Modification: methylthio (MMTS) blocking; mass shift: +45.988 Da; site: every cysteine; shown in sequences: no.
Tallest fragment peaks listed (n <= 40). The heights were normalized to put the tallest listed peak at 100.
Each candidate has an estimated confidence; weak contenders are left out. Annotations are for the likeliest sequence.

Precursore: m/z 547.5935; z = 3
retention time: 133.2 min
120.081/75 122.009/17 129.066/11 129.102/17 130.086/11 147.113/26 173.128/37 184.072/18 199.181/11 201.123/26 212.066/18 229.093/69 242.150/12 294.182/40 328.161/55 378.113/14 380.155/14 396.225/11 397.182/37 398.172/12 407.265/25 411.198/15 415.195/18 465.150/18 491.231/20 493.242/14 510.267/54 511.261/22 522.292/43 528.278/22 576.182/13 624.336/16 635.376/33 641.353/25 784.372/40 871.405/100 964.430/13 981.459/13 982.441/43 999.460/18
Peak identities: 641.353 (y5), 201.123 (b2), 173.128 (a2), 120.081 (imm(F))
Peptide candidates:
  TVPFCSTFAAFFTR, toss-up, 60%
Measured neutral mass: 1639.759 Da

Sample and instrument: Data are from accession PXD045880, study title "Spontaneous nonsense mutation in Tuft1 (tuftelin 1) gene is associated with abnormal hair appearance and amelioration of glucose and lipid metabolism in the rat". Organism of origin: Rattus norvegicus. Conditions of this sample: strain: BXH6 recombinant inbred; material: liver; genotype: wild type. Proteolysis was carried out with trypsin. The peptide ions were fragmented by HCD; the mass spectrometer was Orbitrap Exploris 480.